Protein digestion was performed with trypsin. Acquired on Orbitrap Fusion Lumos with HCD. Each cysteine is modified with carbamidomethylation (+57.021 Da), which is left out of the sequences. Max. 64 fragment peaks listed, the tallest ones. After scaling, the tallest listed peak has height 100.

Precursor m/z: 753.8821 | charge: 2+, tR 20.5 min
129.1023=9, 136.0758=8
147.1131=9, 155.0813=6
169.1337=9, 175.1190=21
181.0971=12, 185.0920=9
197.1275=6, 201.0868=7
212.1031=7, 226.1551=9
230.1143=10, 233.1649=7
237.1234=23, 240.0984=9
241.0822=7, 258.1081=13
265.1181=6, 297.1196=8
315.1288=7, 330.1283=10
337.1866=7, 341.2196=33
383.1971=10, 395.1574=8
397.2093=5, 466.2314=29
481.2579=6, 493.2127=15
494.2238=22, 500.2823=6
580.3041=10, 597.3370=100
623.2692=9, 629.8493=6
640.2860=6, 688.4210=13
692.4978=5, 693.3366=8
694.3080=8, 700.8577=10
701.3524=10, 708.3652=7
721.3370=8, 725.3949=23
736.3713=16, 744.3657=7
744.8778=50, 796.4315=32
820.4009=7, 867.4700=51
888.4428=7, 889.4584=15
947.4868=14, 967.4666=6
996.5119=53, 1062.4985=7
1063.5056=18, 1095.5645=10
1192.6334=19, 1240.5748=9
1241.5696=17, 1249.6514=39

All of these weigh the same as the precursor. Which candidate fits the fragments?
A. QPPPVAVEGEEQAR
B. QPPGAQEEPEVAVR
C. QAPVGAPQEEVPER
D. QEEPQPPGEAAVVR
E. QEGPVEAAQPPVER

Answer: E, QEGPVEAAQPPVER.

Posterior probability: 99%
Ion assignments:
155.0813: int GP
169.1337: int PV-CO
175.1190: y1
197.1275: int PV
201.0868: int EA
230.1143: a2
240.0984: b2-H2O
241.0822: b2-NH3
258.1081: b2
297.1196: b3-H2O
315.1288: b3
395.1574: b4-NH3
397.2093: int PVEA
494.2238: b5-NH3
500.2823: y4
580.3041: y5-NH3
597.3370: y5
623.2692: b6-NH3
694.3080: b7-NH3
708.3652: y6-NH3
725.3949: y6
744.8778: precursor-H2O++
796.4315: y7
867.4700: y8
996.5119: y9
1192.6334: y11
1249.6514: y12